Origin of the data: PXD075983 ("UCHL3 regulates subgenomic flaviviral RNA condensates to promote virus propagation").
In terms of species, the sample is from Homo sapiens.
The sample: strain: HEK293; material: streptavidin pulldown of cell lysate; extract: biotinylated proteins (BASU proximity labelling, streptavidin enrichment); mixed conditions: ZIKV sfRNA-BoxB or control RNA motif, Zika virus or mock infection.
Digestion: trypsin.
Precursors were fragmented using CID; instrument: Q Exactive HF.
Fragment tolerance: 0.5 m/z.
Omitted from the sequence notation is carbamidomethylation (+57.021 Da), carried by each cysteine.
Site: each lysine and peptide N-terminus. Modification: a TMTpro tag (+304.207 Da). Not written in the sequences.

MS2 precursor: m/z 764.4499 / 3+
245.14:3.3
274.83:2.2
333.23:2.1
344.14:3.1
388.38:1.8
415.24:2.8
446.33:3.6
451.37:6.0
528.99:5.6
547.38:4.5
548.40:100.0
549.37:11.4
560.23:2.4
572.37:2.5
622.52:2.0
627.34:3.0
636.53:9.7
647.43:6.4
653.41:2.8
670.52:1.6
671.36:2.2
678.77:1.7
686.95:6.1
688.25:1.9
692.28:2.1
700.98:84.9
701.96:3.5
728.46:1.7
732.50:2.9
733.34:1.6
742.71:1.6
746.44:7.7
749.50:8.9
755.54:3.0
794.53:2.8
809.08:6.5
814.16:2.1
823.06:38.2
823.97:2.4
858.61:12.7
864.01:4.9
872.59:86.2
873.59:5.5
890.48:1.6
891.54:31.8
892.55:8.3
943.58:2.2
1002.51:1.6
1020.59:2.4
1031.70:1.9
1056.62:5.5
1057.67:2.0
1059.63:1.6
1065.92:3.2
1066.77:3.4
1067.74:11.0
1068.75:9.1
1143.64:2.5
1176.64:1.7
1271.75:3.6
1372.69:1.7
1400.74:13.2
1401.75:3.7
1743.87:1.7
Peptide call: ARPNTVISQEPFVPK
Confidence: 0.99
Modifications: only the fixed ones
Theoretical neutral mass: 2290.3294 Da
Error: -0.7 ppm
Matched intensity: 77%
Bond coverage: 9 of 14
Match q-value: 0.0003
From protein: Targeting protein for Xklp2 (TPX2, Q9ULW0)
Species: Homo sapiens
Measured neutral mass: 2290.328 Da
Residues the ladder does not order: A1-V6
Fragment assignments:
548.40: y2
872.59: b13++
700.98: b10++
823.06: b12++
891.54: y5
1400.74: b10
549.37: y2 M+1
636.53: b9++
749.50: b11++
892.55: y5 M+1
647.43: y3
451.37: y1
528.99: b7++
1056.62: b7
1401.75: b10 M+1
1271.75: b9
446.33: y5++
627.34: b9-H2O++
794.53: y4
1143.64: b8
572.37: b8++
1020.59: y6
943.58: b6
274.83: y2++
1057.67: b7 M+1
1743.87: b13